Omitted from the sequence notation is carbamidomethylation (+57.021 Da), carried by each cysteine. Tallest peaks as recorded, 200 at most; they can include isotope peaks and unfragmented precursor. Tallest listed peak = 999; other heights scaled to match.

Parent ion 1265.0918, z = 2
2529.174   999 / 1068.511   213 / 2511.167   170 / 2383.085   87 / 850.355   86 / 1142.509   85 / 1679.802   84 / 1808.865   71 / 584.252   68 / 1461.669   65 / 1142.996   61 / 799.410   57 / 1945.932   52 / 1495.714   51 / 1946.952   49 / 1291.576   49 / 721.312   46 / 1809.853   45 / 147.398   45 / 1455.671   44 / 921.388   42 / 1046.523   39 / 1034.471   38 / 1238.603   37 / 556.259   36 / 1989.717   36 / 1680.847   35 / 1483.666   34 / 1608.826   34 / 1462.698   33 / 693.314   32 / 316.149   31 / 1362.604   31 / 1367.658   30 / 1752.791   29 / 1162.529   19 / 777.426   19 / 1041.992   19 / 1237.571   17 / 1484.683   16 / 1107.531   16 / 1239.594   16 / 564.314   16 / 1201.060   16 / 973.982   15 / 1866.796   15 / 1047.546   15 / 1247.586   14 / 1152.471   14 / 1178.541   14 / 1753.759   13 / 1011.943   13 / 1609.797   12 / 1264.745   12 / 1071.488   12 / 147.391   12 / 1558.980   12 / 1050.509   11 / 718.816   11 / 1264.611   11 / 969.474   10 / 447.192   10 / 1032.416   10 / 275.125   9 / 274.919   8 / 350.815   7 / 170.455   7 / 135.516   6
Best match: SVEMHHEALQEAVPGDNVGFNVK and a sodium ion in place of a proton (+21.982 Da), position not fixed by the fragments [90%]
Marked peaks: 275.125 = internal HH, 316.149 = b3, 447.192 = b4, 556.259 = a5, 564.314 = y5, 584.252 = b5, 693.314 = a6, 721.312 = b6, 777.426 = y7, 850.355 = b7, 921.388 = b8, 1011.943 = b19++, 1034.471 = b9, 1041.992 = y19++, 1050.509 = y10-H2O, 1068.511 = y10, 1107.531 = y20++, 1142.509 = b21++, 1162.529 = b10, 1238.603 = y12, 1291.576 = b11, 1362.604 = b12, 1367.658 = y13, 1461.669 = b13, 1495.714 = y14, 1608.826 = y15, 1752.791 = b16, 1808.865 = y17, 1866.796 = b17, 1945.932 = y18, 1946.952 = y18 isotope, 2383.085 = b22, 2529.174 = precursor

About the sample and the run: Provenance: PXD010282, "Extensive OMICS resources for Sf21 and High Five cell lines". The study covers Spodoptera frugiperda and Trichoplusia ni. Recorded for this sample: strain: High Five; material: cells; extract: tryptic peptides, high pH reversed-phase prefractionated; method: MaxQuant Andromeda peak list, HCD FTMS. The protease used was trypsin. Peaks come from MaxQuant's processed lists, in which most multiply charged fragments are given as 1+.